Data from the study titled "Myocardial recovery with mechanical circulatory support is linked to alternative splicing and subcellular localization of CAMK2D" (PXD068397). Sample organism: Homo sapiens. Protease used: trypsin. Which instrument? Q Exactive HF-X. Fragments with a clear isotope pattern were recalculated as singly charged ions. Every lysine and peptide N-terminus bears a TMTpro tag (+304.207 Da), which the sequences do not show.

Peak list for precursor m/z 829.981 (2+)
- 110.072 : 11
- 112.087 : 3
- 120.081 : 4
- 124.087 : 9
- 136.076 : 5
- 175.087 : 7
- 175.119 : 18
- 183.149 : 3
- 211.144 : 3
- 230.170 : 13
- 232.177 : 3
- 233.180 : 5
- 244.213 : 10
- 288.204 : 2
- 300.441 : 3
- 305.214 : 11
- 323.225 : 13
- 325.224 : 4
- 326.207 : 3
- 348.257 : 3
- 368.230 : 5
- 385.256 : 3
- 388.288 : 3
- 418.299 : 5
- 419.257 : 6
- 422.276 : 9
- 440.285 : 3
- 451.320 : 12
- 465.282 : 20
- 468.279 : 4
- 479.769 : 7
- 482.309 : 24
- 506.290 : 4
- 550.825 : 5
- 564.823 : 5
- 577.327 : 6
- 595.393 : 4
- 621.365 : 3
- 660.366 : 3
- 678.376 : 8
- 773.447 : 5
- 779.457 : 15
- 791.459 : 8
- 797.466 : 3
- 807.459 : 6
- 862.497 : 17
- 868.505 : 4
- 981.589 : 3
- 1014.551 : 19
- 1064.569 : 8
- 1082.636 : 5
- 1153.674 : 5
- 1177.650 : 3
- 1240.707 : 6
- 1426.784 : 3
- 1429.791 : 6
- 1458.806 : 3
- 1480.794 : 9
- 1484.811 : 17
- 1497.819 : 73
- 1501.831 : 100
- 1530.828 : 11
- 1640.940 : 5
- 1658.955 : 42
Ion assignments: 175.12 is y1 +R | 288.20 is y2 +L | 385.26 is y3 +P | 482.31 is y4 +P | 595.39 is y5 +L | 797.47 is y6 +W(ox) | 868.51 is y7 +A | 981.59 is y8 +L | 1082.64 is y9 +T | 1153.67 is y10 +A | 1240.71 is y11 +S | 419.26 is b1 +N | 506.29 is b2 +S | 577.33 is b3 +A | 678.38 is b4 +T | 791.46 is b5 +L | 862.50 is b6 +A | 1064.57 is b7 +W(ox) | 1177.65 is b8 +L | 368.23 is y3-NH3 | 465.28 is y4-NH3 | 660.37 is b4-H2O | 773.45 is b5-H2O | 1658.96 is prec | 112.09 is imm R-NH3 | 305.21 is intact tag
Possible peptides:
#1 NSATLAW(ox)LPPLR: 90%
Modified residues: oxidation on W7
Explained intensity: 35%
Cleavages seen: 11 of 11
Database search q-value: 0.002
From protein: Titin (TTN, Q8WZ42)
Position in protein: 19740-19751
Species: Homo sapiens
Neutral mass: 1657.947 Da
Order taken from the database: none